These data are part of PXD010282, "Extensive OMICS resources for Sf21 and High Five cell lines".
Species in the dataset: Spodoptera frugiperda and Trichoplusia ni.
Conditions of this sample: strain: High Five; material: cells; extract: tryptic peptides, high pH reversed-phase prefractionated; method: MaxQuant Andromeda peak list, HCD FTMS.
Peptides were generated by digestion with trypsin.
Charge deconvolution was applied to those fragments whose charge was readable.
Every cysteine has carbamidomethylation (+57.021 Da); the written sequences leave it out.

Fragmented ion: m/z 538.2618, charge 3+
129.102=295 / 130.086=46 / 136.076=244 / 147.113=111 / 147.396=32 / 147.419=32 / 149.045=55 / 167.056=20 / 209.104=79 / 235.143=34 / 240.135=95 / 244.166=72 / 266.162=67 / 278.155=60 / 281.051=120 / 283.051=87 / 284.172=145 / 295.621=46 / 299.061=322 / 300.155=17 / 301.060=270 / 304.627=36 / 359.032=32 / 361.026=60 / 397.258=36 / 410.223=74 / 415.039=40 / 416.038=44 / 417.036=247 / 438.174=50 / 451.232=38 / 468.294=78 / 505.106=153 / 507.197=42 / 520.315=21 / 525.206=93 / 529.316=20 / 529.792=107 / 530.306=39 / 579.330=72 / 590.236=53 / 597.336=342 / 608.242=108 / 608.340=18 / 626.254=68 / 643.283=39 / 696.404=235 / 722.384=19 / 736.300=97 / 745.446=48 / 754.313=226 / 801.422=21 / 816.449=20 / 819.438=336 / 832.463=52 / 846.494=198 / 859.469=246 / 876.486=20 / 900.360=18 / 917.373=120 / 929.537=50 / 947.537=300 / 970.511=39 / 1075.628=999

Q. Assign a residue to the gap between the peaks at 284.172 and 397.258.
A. Subtraction gives 113.086, which matches the residue mass of leucine or isoleucine (L/I) (113.084).

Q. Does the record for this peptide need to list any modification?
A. No reportable modification.

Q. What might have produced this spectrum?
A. AHNDSTQYVEALHK
Confidence: high, 99%

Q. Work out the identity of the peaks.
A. 597.336 -> y5, 129.102 -> y1-H2O, 859.469 -> y7, 136.076 -> imm Y, 696.404 -> y6, 754.313 -> b7, 284.172 -> y2, 917.373 -> b8, 147.113 -> y1, 608.242 -> b6-H2O, 736.300 -> b7-H2O, 525.206 -> b5, 209.104 -> b2, 468.294 -> y4, 579.330 -> y5-H2O, 626.254 -> b6, 266.162 -> y2-H2O, 438.174 -> b4, 130.086 -> y1-NH3, 507.197 -> b5-H2O, 451.232 -> EALH internal, 397.258 -> y3, 304.627 -> b6-H2O²⁺, 300.155 -> VEA internal

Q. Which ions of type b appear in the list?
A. b2, b4, b5, b6, b7 and b8.

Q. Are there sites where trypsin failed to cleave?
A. Missed cleavages: none.

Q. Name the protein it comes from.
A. Carnitine O-palmitoyltransferase 2, mitochondrial (LOC113497138, A0A7E5VVG3, Trichoplusia ni), residues 629 to 642.

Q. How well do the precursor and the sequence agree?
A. Expected m/z 538.2620; deviation -0.3 ppm.